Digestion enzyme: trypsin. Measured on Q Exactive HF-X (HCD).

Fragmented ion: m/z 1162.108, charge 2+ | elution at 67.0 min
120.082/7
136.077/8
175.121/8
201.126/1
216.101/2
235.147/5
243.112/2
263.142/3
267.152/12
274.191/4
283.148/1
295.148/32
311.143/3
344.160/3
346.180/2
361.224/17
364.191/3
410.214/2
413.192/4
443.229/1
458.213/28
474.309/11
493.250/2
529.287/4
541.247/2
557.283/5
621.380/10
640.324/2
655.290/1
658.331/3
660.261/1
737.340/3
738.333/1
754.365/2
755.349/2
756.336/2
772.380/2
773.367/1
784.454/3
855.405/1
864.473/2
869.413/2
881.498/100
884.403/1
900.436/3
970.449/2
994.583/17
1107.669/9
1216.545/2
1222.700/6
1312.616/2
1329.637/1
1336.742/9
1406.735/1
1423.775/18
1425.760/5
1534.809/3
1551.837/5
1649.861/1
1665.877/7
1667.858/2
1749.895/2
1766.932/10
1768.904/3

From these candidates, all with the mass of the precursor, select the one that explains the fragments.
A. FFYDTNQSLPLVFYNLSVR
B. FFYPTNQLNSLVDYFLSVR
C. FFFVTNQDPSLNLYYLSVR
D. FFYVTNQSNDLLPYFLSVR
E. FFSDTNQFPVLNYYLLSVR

FFYVTNQSNDLLPYFLSVR, option D. Matched b and y ions stand at 6 for A, 10 for B, 5 for C, 22 for D and 6 for E.

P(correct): 99%
Annotated peaks: imm. F 120.08, imm. Y 136.08, y1 175.12, internal-VT 201.13, internal-TN 216.10, internal-YV-CO 235.15, internal-NQ 243.11, internal-YV 263.14, a2 267.15, y2 274.19, internal-FY-CO 283.15, b2 295.15, internal-FY 311.14, internal-TNQ 344.16, internal-YVT-H2O 346.18, y3 361.22, internal-YVT 364.19, internal-FYV 410.21, internal-VTNQ 443.23, b3 458.21, y4 474.31, a4 529.29, b4 557.28, y5 621.38, b5-H2O 640.32, b5 658.33, b6-H2O 754.37, b6-NH3 755.35, b6 772.38, y7-NH3 864.47, y7 881.50, b7 900.44, b8-NH3 970.45, y8 994.58, y9 1107.67, b10 1216.55, y10 1222.70, b11 1329.64, y11 1336.74, y12 1423.78, y13-NH3 1534.81, y13 1551.84, y14 1665.88, y15-NH3 1749.90, y15 1766.93